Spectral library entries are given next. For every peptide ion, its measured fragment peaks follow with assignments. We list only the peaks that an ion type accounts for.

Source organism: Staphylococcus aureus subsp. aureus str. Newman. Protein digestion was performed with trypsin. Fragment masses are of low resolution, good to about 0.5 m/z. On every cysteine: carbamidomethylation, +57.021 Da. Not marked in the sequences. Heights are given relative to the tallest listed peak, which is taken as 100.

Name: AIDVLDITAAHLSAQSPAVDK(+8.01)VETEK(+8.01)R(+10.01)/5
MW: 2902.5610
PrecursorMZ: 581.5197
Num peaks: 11
300.2 4 b3+
399.2 3 b4+
433.3 6 y3-NH3+
512.2 3 b5+
627.3 31 b6+
649.5 14 y11++
652.1 14 b13-H2O++
722.3 42 y20+++
760.0 24 y21+++
798.2 48 y22+++
836.0 100 y15++ or y23+++
Probability: 99%